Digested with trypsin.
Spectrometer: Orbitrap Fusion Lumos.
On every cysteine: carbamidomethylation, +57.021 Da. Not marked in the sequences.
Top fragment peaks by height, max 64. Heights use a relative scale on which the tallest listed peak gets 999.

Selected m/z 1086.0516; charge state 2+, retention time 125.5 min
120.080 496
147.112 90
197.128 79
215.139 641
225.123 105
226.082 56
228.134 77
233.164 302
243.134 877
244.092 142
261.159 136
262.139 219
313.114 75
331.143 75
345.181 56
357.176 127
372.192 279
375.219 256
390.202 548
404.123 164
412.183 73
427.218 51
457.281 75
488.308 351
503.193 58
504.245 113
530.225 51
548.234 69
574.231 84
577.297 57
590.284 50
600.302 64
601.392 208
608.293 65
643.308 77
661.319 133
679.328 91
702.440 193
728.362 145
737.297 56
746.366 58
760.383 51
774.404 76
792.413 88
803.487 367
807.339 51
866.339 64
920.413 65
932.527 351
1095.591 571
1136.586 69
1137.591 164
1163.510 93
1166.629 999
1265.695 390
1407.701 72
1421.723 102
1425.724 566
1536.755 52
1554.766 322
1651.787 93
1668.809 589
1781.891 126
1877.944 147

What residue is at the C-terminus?
Lysine, K.

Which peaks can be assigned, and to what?
y10	1166.63
b2	243.13
a2	215.14
y14	1668.81
y9	1095.59
y12	1425.72
b3	390.20
immonium F	120.08
y11	1265.70
y7	803.49
y4	488.31
y8	932.53
y13	1554.77
internal IF-CO	233.16
b3-H2O	372.19
y3	375.22
y2	262.14
y5	601.39
y6	702.44
internal NEC	404.12
b6-H2O	728.36
internal NE	244.09
internal IF	261.16
internal INE	357.18
y15	1781.89
internal FINE	504.25
b2-H2O	225.12
y14-NH3	1651.79
y1	147.11
internal IN	228.13
internal CVA	331.14
b5-NH3	600.30
b6	746.37
internal NECV	503.19
internal NE-H2O	226.08
y13-H2O	1536.76

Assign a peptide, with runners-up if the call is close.
EIFINECVAYETTLLLDK, confident